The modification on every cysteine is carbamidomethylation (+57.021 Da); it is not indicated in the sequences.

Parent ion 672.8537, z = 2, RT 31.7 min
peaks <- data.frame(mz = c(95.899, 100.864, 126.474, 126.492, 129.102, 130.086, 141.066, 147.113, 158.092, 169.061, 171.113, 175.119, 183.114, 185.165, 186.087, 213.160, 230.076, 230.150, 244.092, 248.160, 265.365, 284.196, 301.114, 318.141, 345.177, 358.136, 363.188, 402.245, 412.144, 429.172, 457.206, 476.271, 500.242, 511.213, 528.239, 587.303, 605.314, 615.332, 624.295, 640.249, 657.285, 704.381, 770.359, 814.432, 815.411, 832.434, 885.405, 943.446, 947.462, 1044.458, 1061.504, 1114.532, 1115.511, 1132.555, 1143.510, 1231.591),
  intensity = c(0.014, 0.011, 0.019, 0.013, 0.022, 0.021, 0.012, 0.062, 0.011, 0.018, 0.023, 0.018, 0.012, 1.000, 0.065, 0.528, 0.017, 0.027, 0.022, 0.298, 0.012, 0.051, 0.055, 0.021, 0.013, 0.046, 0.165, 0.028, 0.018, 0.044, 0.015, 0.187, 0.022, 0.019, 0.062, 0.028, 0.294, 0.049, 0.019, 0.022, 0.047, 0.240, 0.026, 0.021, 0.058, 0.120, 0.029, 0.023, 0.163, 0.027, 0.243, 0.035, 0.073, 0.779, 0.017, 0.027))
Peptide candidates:
1) LVANDQVEIDTK (prob. 99%)
Chemical formula: C57H97N15O22
Theoretical neutral mass: 1343.6933 Da
Mass error: -0.3 ppm
Explained intensity: 89%
Bonds covered: 10 of 11
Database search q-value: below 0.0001
Protein: BTB domain-containing protein (SMACR_07310, A0A8S8ZHR1)
Protein positions: 1559-1570
Taxon: Sordaria macrospora
Order not fixed by the main ion series: L1-V2
Ions assigned:
ion	m/z
a2	185.165
y10	1132.555
b2	213.160
y2	248.160
y5	605.314
y9	1061.504
y6	704.381
y4	476.271
y3	363.188
y8	947.462
y7	832.434
y10-17	1115.511
int(AN)	186.087
y1	147.113
y7-17	815.411
int(AND)	301.114
b3	284.196
int(NDQ)	358.136
int(ANDQ)	429.172
y10-18	1114.532
y5-18	587.303
y2-18	230.150
int(VA)	171.113
y1-18	129.102
int(DQ)	244.092
y7-18	814.432
y1-17	130.086
b6-17	624.295
int(ND)	230.076
int(NDQV)	457.206
y3-18	345.177
int(AN-28)	158.092

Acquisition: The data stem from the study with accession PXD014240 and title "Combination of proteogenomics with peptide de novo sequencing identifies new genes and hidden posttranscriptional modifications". Source organism: Sordaria macrospora. Recorded for this sample: strain: R19027 (wild type); genotype: wild type; genome: PRJNA391581; material: mycelium; time: 7 days; medium: BMM liquid medium; method: trypsin digestion, pH 8. Proteins were digested with trypsin.